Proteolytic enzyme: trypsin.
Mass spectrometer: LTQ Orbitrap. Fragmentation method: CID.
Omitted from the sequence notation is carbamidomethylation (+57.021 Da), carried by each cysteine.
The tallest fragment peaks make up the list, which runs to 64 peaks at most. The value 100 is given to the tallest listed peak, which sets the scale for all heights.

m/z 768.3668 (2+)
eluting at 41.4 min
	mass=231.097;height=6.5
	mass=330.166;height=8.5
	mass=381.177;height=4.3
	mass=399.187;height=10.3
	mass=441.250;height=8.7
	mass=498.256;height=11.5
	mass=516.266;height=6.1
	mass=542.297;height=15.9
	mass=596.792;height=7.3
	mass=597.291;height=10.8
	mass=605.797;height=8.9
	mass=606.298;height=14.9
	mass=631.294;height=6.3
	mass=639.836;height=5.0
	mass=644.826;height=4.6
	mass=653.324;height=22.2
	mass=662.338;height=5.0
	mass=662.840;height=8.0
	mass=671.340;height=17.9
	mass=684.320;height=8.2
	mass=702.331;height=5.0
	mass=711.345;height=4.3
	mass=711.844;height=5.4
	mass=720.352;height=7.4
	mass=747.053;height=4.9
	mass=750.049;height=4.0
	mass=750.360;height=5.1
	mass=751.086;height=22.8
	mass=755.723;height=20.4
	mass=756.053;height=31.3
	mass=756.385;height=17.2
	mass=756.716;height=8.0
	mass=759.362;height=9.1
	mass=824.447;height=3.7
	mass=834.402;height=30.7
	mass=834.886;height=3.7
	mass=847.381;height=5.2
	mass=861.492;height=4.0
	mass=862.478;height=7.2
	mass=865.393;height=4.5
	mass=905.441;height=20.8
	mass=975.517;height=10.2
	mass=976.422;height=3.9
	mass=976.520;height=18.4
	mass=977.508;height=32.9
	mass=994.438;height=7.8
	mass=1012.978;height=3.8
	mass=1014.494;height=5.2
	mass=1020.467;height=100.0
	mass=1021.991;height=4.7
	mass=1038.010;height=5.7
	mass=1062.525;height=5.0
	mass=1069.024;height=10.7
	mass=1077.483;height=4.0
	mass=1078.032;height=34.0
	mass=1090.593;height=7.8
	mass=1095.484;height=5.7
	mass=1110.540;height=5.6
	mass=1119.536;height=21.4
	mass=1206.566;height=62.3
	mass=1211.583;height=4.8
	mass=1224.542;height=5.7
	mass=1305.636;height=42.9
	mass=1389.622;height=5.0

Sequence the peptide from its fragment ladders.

Precursor m/z 768.3668 at 2+ works out to 1534.719 Da neutral mass.

Starting from water plus a proton (19.018), the y series reads from the C-terminus:
y? 441.250: +422.232 = a gap, not read here
y? 542.297: +101.047 = T
y? 671.340: +129.043 = E
y? 834.402: +163.062 = Y
y? 905.441: +71.039 = A
y? 1020.467: +115.026 = D
y? 1119.536: +99.069 = V
y? 1206.566: +87.030 = S
y? 1305.636: +99.070 = V
Interval from the last y ion to the full peptide (MH+): 230.09 = a gap (could be E + T, or M + V, in either order)

b series (read from the N-terminus; start 1.007, a proton):
b2 231.097: +230.090 = a gap (could be E + T, or M + V, in either order)
b3 330.166: +99.069 = V
b5 516.266: +186.100 = a gap (could be S + V, in either order)
b6 631.294: +115.028 = D
b7 702.331: +71.037 = A
b8 865.393: +163.062 = Y
b9 994.438: +129.045 = E
b10 1095.484: +101.046 = T
b12 1389.622: +294.138 = tentatively F + F
Step from the final b ion to the whole peptide (MH+ - H2O): 128.09 = K

From these steps alone: {230.090}VSVDAYET{294.138}K.

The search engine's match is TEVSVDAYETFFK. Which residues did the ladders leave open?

230.090 Da is TE, whose residues add up to 230.090.
294.138 Da is FF, whose residues add up to 294.137.
Calculated mass 1534.719 Da; observed 1534.719 Da.

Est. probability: 99%
Fragment matches:
ion	m/z
b2	231.10
b3	330.17
b4-H2O	399.19
y3	441.25
b5-H2O	498.26
b5	516.27
y4	542.30
b6	631.29
y11++	653.32
y5	671.34
b7-H2O	684.32
b7	702.33
parent-H2O++	759.36
y6	834.40
b8-H2O	847.38
b8	865.39
y7	905.44
b9-H2O	976.42
b9	994.44
y8	1020.47
b10-H2O	1077.48
b10	1095.48
y9	1119.54
y10	1206.57
b11-H2O	1224.54
y11	1305.64
b12	1389.62